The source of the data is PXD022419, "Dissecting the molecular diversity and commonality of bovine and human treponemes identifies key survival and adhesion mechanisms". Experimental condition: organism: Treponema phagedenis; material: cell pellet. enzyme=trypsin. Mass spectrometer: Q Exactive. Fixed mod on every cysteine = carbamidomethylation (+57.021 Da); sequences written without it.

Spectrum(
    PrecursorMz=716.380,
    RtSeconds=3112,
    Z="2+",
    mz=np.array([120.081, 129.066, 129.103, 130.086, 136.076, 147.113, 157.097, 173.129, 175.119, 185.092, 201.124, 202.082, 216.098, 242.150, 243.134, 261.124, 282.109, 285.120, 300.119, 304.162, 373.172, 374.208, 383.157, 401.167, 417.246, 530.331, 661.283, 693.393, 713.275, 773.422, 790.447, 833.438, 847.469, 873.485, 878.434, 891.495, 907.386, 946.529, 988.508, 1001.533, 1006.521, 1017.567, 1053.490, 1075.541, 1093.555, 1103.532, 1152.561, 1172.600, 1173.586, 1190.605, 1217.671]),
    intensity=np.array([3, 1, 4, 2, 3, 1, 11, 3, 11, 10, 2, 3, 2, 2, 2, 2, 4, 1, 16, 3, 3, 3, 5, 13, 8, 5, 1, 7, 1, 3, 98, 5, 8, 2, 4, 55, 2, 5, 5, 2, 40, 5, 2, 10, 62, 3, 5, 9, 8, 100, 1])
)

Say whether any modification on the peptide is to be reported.
Negative.

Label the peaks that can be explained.
175.119 is y1; 304.162 is y2; 417.246 is y3; 530.331 is y4; 693.393 is y5; 790.447 is y6; 891.495 is y7; 1006.521 is y8; 1093.555 is y9; 1190.605 is y10; 129.066 is b2; 242.150 is b3; 773.422 is y6-NH3; 873.485 is y7-H2O; 988.508 is y8-H2O; 1075.541 is y9-H2O; 1172.600 is y10-H2O; 1173.586 is y10-NH3; 157.097 is internal-PS-CO; 185.092 is internal-PS; 243.134 is internal-LE; 261.124 is internal-PY; 282.109 is internal-PSD-H2O; 300.119 is internal-PSD; 374.208 is internal-PYI; 401.167 is internal-PSDT; 661.283 is internal-PSDTPY; 136.076 is imm. Y

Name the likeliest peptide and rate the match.
* AGIPSDTPYILER	99%

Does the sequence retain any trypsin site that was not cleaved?
No, none.

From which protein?
AmmeMemoRadiSam system protein A (amrA, A0AAE6M994, Treponema phagedenis), residues 440 to 452 (shared; other genes: 1).